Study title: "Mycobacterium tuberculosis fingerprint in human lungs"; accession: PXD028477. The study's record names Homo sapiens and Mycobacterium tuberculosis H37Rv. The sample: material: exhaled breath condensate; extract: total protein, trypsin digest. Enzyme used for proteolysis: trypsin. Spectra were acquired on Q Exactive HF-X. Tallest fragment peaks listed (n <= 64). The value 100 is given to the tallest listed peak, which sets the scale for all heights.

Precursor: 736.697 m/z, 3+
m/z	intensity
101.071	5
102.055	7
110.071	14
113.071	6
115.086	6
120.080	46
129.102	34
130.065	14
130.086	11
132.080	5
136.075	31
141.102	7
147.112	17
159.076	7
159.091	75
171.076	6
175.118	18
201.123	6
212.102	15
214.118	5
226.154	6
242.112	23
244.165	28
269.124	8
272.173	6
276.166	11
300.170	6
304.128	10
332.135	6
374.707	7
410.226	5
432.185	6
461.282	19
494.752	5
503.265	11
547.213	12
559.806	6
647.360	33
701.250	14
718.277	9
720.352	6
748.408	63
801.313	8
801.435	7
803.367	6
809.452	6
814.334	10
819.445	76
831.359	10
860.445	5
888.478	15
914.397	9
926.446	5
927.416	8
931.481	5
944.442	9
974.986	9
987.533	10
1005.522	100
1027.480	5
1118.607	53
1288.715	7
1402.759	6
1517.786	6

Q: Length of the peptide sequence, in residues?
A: 19 residues.

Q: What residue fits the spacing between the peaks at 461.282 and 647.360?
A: Gap of 186.078 observed, consistent with residue mass 186.079 for tryptophan (W).

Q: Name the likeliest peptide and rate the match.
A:
* ASTPNGYDNGIIWATWK[Carbamidomethyl]TR (high)

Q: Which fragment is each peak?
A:
y1: 175.118
y2: 276.166
y3: 461.282
y4: 647.360
y5: 748.408
y5++: 374.707
y6: 819.445
y6++: 410.226
y7: 1005.522
y7++: 503.265
y8: 1118.607
y8++: 559.806
y10: 1288.715
y11: 1402.759
y12: 1517.786
y16++: 974.986
b2: 159.076
y6-H2O: 801.435
y7-NH3++: 494.752
b3-H2O: 242.112
int PN: 212.102
int PNG: 269.124
int IW-CO: 272.173
int IW: 300.170
int PNGY: 432.185
int PNGYD: 547.213
imm(Y): 136.075
imm(W): 159.091

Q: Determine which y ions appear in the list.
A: y1, y2, y3, y4, y5, y6, y7, y8, y10, y11, y12 and y16.